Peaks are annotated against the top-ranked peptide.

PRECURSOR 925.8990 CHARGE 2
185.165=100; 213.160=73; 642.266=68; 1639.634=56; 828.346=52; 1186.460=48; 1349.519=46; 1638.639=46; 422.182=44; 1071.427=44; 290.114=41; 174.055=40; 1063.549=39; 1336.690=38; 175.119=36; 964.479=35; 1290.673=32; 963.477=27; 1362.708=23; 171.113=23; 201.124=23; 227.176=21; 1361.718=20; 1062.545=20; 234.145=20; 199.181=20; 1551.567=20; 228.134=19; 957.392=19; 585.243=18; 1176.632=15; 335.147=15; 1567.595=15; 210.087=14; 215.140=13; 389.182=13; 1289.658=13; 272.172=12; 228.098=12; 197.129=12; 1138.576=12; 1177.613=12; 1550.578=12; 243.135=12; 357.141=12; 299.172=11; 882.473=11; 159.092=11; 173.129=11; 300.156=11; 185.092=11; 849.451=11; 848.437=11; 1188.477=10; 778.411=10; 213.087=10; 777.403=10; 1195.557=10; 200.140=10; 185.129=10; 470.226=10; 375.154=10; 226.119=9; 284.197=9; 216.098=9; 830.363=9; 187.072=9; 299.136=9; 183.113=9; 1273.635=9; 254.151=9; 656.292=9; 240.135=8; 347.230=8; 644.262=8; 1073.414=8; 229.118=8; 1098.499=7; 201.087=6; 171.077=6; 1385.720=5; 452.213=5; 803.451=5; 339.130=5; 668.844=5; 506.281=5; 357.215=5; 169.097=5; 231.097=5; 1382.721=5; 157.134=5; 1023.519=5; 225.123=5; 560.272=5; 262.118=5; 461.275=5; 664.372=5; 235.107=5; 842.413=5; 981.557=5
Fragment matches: {"y1+ +R": 175.119, "y2+ +C(cam)": 335.147, "y3+ +S": 422.182, "y4+ +Y": 585.243, "y5+ +G": 642.266, "y6+ +W": 828.346, "y7+ +E": 957.392, "y8+ +N": 1071.427, "y9+ +D": 1186.460, "y10+ +Y": 1349.519, "y11+ +W(diox)": 1567.595, "y12+ +A": 1638.639, "b2+ +LV": 213.160, "b3+ +A": 284.197, "y11-NH3+": 1550.578, "a2+": 185.165, "internal VAW(diox)": 389.182, "immonium W": 159.092, "y12+ isotope": 1639.634}
Best hit: LVAW(diox)YDNEWGYSC(cam)R
Conf.: probable, 90%
Also possible: none
Formula: C83H111N21O26S | Precursor error: +5.7 ppm | Matched intensity: 42% | Observed mass: 1849.783 Da

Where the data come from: Enzyme used for proteolysis: trypsin. Mass spectrometer used: Q Exactive.